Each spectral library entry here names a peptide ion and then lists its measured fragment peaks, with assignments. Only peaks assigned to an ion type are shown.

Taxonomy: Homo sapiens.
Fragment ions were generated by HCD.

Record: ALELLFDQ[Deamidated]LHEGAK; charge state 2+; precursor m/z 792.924
110.073	60	imm(H)
120.082	47	imm(F)
129.103	42	y1-H2O
130.087	35	y1-NH3
147.114	58	y1
157.135	492	a2
185.130	685	b2
199.182	100	internal-LL-CO
215.140	108	internal-LE-CO
225.125	34	internal-LE-H2O
227.177	103	internal-LL
243.135	220	internal-LE
267.111	34	internal-HE
275.174	82	y3
286.178	28	a3
296.162	24	b3-H2O
314.173	740	b3
338.210	53	internal-LEL-H2O
356.220	118	internal-LEL
380.195	27	internal-Q[Deamidated]LH
386.208	36	y4-H2O
392.149	12	internal-FDQ[Deamidated]
395.169	29	internal-HEGA
399.263	85	a4
404.217	146	y4
409.246	28	b4-H2O
427.258	386	b4
505.236	13	internal-LFDQ[Deamidated]
512.347	61	a5
523.264	67	y5-H2O
540.344	82	b5
541.277	256	y5
579.798	75	y10++
636.342	76	y11++
654.365	148	y6
691.856	49	y12-H2O++
700.859	54	y12++
757.404	24	y13++
765.397	34	y7-H2O
783.405	194	y7
880.418	27	y8-H2O
881.398	31	y8-NH3
898.432	400	y8
1027.489	58	y9-H2O
1045.502	999	y9
1140.569	30	y10-H2O
1158.587	525	y10
1271.672	219	y11
1400.721	120	y12
Reliability: near certain